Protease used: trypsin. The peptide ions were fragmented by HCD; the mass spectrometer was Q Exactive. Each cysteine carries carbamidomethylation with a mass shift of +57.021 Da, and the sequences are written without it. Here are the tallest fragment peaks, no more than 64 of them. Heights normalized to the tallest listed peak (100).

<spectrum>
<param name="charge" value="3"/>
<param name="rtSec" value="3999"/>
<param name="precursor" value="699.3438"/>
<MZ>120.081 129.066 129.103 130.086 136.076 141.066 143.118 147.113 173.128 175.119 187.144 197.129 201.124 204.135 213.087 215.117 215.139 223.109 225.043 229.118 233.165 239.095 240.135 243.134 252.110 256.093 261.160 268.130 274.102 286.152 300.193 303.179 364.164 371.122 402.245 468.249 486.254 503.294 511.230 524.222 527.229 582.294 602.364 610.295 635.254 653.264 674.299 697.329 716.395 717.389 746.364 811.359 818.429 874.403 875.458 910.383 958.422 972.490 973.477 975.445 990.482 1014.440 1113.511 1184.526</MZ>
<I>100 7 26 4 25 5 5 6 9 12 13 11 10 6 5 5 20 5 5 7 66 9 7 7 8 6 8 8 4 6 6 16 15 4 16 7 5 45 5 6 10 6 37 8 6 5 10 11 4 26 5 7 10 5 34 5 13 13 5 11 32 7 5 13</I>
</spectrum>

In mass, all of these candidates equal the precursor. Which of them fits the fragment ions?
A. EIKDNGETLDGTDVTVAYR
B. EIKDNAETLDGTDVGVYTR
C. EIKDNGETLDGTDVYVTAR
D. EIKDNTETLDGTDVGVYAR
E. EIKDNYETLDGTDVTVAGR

Candidate E, EIKDNYETLDGTDVTVAGR. Matches among the b and y ions: 3 for A, 3 for B, 3 for C, 3 for D and 11 for E.

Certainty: firm, 99%
Fragment ions: y5 = 503.294 | y6 = 602.364 | y9 = 875.458 | y10 = 990.482 | y7 = 717.389 | immonium Y = 136.076 | a2 = 215.139 | y3 = 303.179 | y4 = 402.245 | y10-H2O = 972.490 | y1 = 175.119 | b8-H2O = 975.445 | y8 = 818.429 | VT internal = 201.124 | VT-CO internal = 173.128 | LD internal = 229.118 | AG internal = 129.066 | b2 = 243.134 | b4-H2O = 468.249 | y3-NH3 = 286.152 | VTV internal = 300.193 | b5-H2O = 582.294 | DGT-H2O internal = 256.093 | b7-H2O = 874.403 | b4 = 486.254 | y2-NH3 = 215.117 | DGT internal = 274.102